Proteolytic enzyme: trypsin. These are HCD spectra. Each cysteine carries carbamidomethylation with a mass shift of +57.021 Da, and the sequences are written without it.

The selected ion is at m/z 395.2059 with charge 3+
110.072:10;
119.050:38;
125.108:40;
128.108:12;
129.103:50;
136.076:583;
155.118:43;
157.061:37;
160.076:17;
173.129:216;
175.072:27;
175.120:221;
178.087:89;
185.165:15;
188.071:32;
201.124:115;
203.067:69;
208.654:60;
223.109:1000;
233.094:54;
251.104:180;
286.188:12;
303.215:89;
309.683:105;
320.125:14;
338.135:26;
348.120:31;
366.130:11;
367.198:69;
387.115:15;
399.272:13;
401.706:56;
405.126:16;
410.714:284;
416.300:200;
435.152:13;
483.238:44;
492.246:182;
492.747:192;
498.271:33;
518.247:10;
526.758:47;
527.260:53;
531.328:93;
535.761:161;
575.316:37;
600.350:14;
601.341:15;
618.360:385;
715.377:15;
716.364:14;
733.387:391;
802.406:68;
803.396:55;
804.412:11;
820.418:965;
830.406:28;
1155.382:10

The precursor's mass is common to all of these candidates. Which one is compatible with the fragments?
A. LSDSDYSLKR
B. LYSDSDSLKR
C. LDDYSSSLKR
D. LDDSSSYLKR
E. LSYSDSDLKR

E, peptide LSYSDSDLKR.

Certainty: secure
Marked peaks: 136.076 = Imm-Y; 173.129 = a2; 175.072 = internal-SD-CO; 175.120 = y1; 201.124 = b2; 203.067 = internal-SD; 208.654 = y3^2; 223.109 = internal-SY-CO; 233.094 = internal-SY-H2O; 251.104 = internal-SY; 286.188 = y2-NH3; 303.215 = y2; 309.683 = y5^2; 320.125 = internal-SYS-H2O; 338.135 = internal-SYS; 348.120 = internal-YSD-H2O; 366.130 = internal-YSD; 367.198 = y6^2; 399.272 = y3-NH3; 401.706 = y7-H2O^2; 405.126 = internal-SDSD; 410.714 = y7^2; 416.300 = y3; 483.238 = y8-H2O^2; 492.246 = y8^2; 492.747 = y8^2 M+1; 526.758 = y9-H2O^2; 527.260 = y9-H2O^2 M+1; 531.328 = y4; 535.761 = y9^2; 600.350 = y5-H2O; 618.360 = y5; 715.377 = y6-H2O; 716.364 = y6-NH3; 733.387 = y6; 802.406 = y7-H2O; 803.396 = y7-NH3; 820.418 = y7